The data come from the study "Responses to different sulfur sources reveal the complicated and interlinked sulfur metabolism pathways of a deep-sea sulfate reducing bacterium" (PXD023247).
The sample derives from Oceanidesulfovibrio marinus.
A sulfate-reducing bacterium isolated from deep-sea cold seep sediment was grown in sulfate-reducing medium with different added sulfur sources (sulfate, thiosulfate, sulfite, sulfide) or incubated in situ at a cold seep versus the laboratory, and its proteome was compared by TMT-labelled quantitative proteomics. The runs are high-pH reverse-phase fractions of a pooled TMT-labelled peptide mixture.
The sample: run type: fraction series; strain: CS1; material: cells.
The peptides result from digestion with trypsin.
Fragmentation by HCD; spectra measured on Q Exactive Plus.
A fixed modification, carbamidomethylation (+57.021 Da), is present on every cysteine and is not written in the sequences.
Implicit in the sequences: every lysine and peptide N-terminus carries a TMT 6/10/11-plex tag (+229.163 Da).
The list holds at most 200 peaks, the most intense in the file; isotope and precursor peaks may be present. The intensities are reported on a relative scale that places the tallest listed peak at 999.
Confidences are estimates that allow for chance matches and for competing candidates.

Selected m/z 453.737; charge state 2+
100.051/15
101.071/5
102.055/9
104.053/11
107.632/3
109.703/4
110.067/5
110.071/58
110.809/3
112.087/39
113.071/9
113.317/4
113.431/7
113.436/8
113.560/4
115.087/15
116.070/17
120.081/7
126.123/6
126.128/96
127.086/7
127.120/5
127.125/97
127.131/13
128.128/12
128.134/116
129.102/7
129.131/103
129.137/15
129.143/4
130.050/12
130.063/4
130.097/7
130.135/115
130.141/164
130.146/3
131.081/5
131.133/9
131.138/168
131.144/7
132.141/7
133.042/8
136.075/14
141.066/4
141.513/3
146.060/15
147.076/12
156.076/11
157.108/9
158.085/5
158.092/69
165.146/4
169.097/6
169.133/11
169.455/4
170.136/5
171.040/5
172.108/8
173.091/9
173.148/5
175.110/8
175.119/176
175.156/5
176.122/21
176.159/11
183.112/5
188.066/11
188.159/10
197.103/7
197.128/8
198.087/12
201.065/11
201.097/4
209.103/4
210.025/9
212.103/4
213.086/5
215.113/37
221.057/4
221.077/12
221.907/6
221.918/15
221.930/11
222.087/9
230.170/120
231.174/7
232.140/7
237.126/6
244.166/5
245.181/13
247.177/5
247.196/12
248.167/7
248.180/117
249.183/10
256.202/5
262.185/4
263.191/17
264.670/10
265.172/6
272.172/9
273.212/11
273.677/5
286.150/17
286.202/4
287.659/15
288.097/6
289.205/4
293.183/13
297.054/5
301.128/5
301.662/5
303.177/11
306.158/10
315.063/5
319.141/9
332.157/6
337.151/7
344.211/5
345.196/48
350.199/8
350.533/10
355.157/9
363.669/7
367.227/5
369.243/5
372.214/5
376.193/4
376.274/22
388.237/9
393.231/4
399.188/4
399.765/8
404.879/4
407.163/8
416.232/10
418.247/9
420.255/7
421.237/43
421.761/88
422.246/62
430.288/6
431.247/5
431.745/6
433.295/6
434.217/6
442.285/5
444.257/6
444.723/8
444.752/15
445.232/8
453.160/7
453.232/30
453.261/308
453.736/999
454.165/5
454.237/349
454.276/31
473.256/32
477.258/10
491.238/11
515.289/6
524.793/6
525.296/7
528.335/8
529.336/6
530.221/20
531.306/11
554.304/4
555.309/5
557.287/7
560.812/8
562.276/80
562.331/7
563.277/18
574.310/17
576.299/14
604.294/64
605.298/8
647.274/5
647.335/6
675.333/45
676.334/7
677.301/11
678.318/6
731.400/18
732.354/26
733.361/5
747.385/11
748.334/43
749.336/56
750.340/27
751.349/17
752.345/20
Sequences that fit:
- DAGMAGR (near certain)
Molecular formula: C33[13C]4H64N11[15N]O12S; Monoisotopic mass: 905.4592 Da; Intensity explained: 62%; Order not fixed by the main ion series: none
Labelled peaks:
- 175.12: y1
- 232.14: y2
- 303.18: y3
- 434.22: y4
- 491.24: y5
- 562.28: y6
- 345.20: b1
- 416.23: b2
- 473.26: b3
- 604.29: b4
- 675.33: b5
- 732.35: b6
- 157.11: y1-H2O
- 158.09: y1-NH3
- 215.11: y2-NH3
- 286.15: y3-NH3
- 388.24: a2
- 576.30: a4
- 647.34: a5
- 453.74: parent^2+
- 104.05: immonium M
- 112.09: immonium R-NH3
- 230.17: tag ion
- 126.12: reporter ion
- 126.13: reporter ion
- 127.12: reporter ion
- 127.13: reporter ion
- 127.13: reporter ion
- 128.13: reporter ion
- 128.13: reporter ion
- 129.13: reporter ion
- 129.14: reporter ion
- 129.14: reporter ion
- 130.14: reporter ion
- 130.14: reporter ion
- 130.15: reporter ion
- 131.13: reporter ion
- 131.14: reporter ion
- 131.14: reporter ion
- 132.14: reporter ion M+1
- 176.12: y1 M+1
- 231.17: tag ion M+1
- 454.24: parent^2+ M+1
- 563.28: y6 M+1
- 605.30: b4 M+1
- 676.33: b5 M+1
- 733.36: b6 M+1